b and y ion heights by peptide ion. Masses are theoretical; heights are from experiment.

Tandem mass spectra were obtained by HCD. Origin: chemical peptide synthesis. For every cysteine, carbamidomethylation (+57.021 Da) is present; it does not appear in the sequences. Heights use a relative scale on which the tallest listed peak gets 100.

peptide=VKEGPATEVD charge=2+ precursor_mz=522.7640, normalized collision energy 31
945.452; 10 <y(9)>
911.483; 15 <b(9)>
817.357; 9 <y(8)>
812.415; 100 <b(8)>
688.315; 3 <y(7)>
683.372; 13 <b(7)>
631.293; 5 <y(6)>
582.325; 9 <b(6)>
463.203; 3 <y(4)>
414.235; 4 <b(4)>
406.711; 31 <b(8)²⁺>
362.156; 3 <y(3)>
357.213; 4 <b(3)>
342.190; 2 <b(7)²⁺>
233.113; 46 <y(2)>
228.171; 16 <b(2)>
134.045; 33 <y(1)>

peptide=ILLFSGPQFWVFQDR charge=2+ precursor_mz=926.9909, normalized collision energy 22
1626.806; 10 <y(13)>
1513.722; 51 <y(12)>
1366.654; 100 <y(11)>
1288.709; 10 <b(11)>
1279.622; 92 <y(10)>
1222.600; 73 <y(9)>
1189.641; 4 <b(10)>
1003.561; 6 <b(9)>
997.489; 22 <y(7)>
870.449; 10 <y(14)²⁺>
856.493; 2 <b(8)>
850.421; 43 <y(6)>
813.907; 41 <y(13)²⁺>
757.365; 51 <y(12)²⁺>
683.831; 16 <y(11)²⁺>
664.341; 29 <y(5)>
640.315; 8 <y(10)²⁺>
631.381; 12 <b(6)>
611.804; 16 <y(9)²⁺>
574.360; 12 <b(5)>
565.273; 47 <y(4)>
487.328; 12 <b(4)>
418.204; 16 <y(3)>
340.259; 57 <b(3)>
290.146; 10 <y(2)>
227.175; 78 <b(2)>
175.119; 12 <y(1)>

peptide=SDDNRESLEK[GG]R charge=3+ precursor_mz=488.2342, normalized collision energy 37
1046.438; 4 <b(9)>
875.458; 11 <y(6)>
804.312; 15 <b(7)>
746.416; 20 <y(5)>
717.280; 11 <b(6)>
688.332; 58 <y(10)²⁺>
630.818; 77 <y(9)²⁺>
573.305; 100 <y(8)²⁺>
546.299; 42 <y(3)>
516.283; 19 <y(7)²⁺>
417.257; 50 <y(2)>
203.066; 24 <b(2)>
175.119; 58 <y(1)>

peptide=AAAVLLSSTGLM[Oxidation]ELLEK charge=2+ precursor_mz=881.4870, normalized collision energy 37
1449.787; 5 <y(13)>
1336.703; 11 <y(12)>
1223.619; 18 <y(11)>
1136.587; 10 <y(10)>
1049.555; 7 <y(9)>
948.507; 15 <y(8)>
891.486; 3 <y(7)>
778.401; 9 <y(6)>
631.366; 12 <y(5)>
539.355; 6 <b(6)>
502.324; 15 <y(4)>
426.271; 25 <b(5)>
389.239; 17 <y(3)>
313.187; 50 <b(4)>
276.155; 11 <y(2)>
214.119; 100 <b(3)>
147.113; 7 <y(1)>
143.081; 36 <b(2)>

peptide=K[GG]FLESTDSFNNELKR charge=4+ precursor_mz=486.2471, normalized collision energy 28
920.495; 5 <y(7)>
773.426; 20 <y(6)>
720.342; 26 <y(12)²⁺>
719.372; 18 <b(5)>
659.383; 13 <y(5)>
655.820; 49 <y(11)²⁺>
632.340; 30 <b(4)>
612.304; 34 <y(10)²⁺>
561.781; 100 <y(9)²⁺>
545.341; 5 <y(4)>
504.267; 72 <y(8)²⁺>
503.298; 44 <b(3)>
460.751; 26 <y(7)²⁺>
416.298; 8 <y(3)>
408.539; 6 <y(10)³⁺>
390.214; 40 <b(2)>
387.217; 23 <y(6)²⁺>
360.190; 2 <b(5)²⁺>
336.514; 5 <y(8)³⁺>
303.214; 8 <y(2)>
175.119; 13 <y(1)>

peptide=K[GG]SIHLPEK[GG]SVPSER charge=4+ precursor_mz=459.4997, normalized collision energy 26
919.500; 1 <b(7)>
693.404; 7 <b(5)>
674.347; 5 <y(6)>
628.336; 2 <y(10)²⁺>
624.838; 5 <b(9)²⁺>
587.315; 5 <y(5)>
581.322; 6 <b(8)²⁺>
580.320; 7 <b(4)>
571.794; 10 <y(9)²⁺>
488.246; 100 <y(4)>
460.253; 3 <b(7)²⁺>
449.917; 4 <b(10)³⁺>
416.895; 1 <b(9)³⁺>
391.194; 6 <y(3)>
347.206; 4 <b(5)²⁺>
290.664; 3 <b(4)²⁺>
244.627; 27 <y(4)²⁺>
175.119; 2 <y(1)>

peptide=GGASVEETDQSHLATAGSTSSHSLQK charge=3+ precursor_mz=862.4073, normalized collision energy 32
1387.718; 17 <y(14)>
1274.634; 40 <y(13)>
1203.596; 36 <y(12)>
1200.567; 17 <y(23)²⁺>
1157.051; 26 <y(22)²⁺>
1107.517; 100 <y(21)²⁺>
1102.549; 26 <y(11)>
1042.996; 50 <y(20)²⁺>
1031.512; 45 <y(10)>
978.474; 40 <y(19)²⁺>
974.490; 12 <y(9)>
927.951; 17 <y(18)²⁺>
887.458; 12 <y(8)>
870.437; 17 <y(17)²⁺>
806.408; 12 <y(16)²⁺>
786.410; 17 <y(7)>
762.892; 12 <y(15)²⁺>
699.378; 10 <y(6)>
612.346; 17 <y(5)>
602.302; 5 <y(12)²⁺>
516.259; 7 <y(10)²⁺>
501.230; 7 <b(6)>
475.287; 24 <y(4)>
388.255; 10 <y(3)>
372.188; 10 <b(5)>
275.171; 10 <y(2)>
273.119; 38 <b(4)>
186.087; 33 <b(3)>
147.113; 10 <y(1)>
115.050; 5 <b(2)>

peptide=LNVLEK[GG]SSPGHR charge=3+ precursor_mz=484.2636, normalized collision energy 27
1124.581; 7 <y(9)>
1011.497; 17 <y(8)>
882.454; 15 <y(7)>
669.350; 63 <y(11)²⁺>
640.316; 50 <y(6)>
612.328; 93 <y(10)²⁺>
569.329; 4 <b(5)>
562.794; 100 <y(9)²⁺>
553.284; 28 <y(5)>
506.252; 40 <y(8)²⁺>
466.252; 89 <y(4)>
441.731; 23 <y(7)²⁺>
440.287; 2 <b(4)>
369.199; 11 <y(3)>
327.203; 25 <b(3)>
320.662; 3 <y(6)²⁺>
312.178; 3 <y(2)>
277.146; 4 <y(5)²⁺>
233.630; 25 <y(4)²⁺>
228.134; 86 <b(2)>
175.119; 12 <y(1)>

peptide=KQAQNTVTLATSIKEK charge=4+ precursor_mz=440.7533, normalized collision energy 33
990.583; 6 <y(9)>
889.535; 12 <y(8)>
776.451; 100 <y(7)>
705.414; 42 <y(6)>
671.347; 24 <b(6)>
604.366; 36 <y(5)>
570.299; 27 <b(5)>
545.329; 6 <y(10)²⁺>
517.334; 15 <y(4)>
495.795; 42 <y(9)²⁺>
456.257; 27 <b(4)>
445.271; 21 <y(8)²⁺>
435.586; 6 <y(12)³⁺>
404.250; 42 <y(3)>
388.729; 36 <y(7)²⁺>
353.211; 18 <y(6)²⁺>
336.177; 39 <b(6)²⁺>
328.198; 18 <b(3)>
302.687; 9 <y(5)²⁺>
285.653; 6 <b(5)²⁺>
276.155; 18 <y(2)>
257.161; 9 <b(2)>
228.632; 6 <b(4)²⁺>
147.113; 67 <y(1)>

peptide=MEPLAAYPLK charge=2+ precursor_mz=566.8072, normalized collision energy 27
872.524; 25 <y(8)>
775.471; 5 <y(7)>
662.387; 13 <y(6)>
591.350; 4 <y(5)>
520.313; 3 <y(4)>
436.766; 100 <y(8)²⁺>
358.143; 1 <b(3)>
357.250; 8 <y(3)>
261.090; 21 <b(2)>
147.113; 2 <y(1)>

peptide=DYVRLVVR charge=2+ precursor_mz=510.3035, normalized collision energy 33
845.488; 8 <b(7)>
746.420; 8 <b(6)>
647.351; 3 <b(5)>
534.267; 4 <b(4)>
486.340; 11 <y(4)>
452.790; 100 <y(7)²⁺>
378.166; 1 <b(3)>
373.256; 5 <y(3)>
371.258; 3 <y(6)²⁺>
321.724; 2 <y(5)²⁺>
279.098; 13 <b(2)>
274.187; 3 <y(2)>
175.119; 35 <y(1)>

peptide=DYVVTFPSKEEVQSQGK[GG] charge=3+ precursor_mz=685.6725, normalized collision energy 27
1330.660; 26 <y(11)>
1295.615; 6 <b(11)>
889.437; 27 <y(7)>
888.960; 38 <y(15)²⁺>
839.426; 60 <y(14)²⁺>
789.892; 49 <y(13)²⁺>
760.395; 7 <y(6)>
739.368; 39 <y(12)²⁺>
665.833; 100 <y(11)²⁺>
661.326; 10 <y(5)>
578.282; 5 <b(5)>
533.268; 25 <y(4)>
477.234; 9 <b(4)>
446.236; 5 <y(3)>
378.166; 54 <b(3)>
318.177; 35 <y(2)>
279.098; 95 <b(2)>
261.156; 24 <y(1)>

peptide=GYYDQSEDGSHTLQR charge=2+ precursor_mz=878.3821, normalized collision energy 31
1535.672; 8 <y(13)>
1372.609; 38 <y(12)>
1340.503; 5 <b(12)>
1257.582; 22 <y(11)>
1129.523; 100 <y(10)>
1042.491; 43 <y(9)>
1015.364; 4 <b(9)>
913.449; 50 <y(8)>
849.871; 5 <y(14)²⁺>
798.422; 79 <y(7)>
768.340; 30 <y(13)²⁺>
741.400; 9 <y(6)>
686.808; 20 <y(12)²⁺>
654.368; 24 <y(5)>
629.295; 11 <y(11)²⁺>
565.265; 7 <y(10)²⁺>
517.309; 29 <y(4)>
499.182; 12 <b(4)>
457.228; 6 <y(8)²⁺>
416.262; 20 <y(3)>
399.714; 6 <y(7)²⁺>
384.155; 17 <b(3)>
303.178; 21 <y(2)>
221.092; 29 <b(2)>
175.119; 20 <y(1)>

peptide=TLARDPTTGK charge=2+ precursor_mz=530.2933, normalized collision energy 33
958.532; 2 <y(9)>
913.474; 20 <b(9)>
856.452; 16 <b(8)>
845.448; 32 <y(8)>
774.410; 5 <y(7)>
755.405; 23 <b(7)>
654.357; 2 <b(6)>
557.304; 100 <b(5)>
503.282; 64 <y(5)>
479.769; 7 <y(9)²⁺>
442.277; 5 <b(4)>
423.227; 5 <y(8)²⁺>
406.230; 5 <y(4)>
305.182; 27 <y(3)>
215.139; 11 <b(2)>
204.134; 34 <y(2)>
147.113; 18 <y(1)>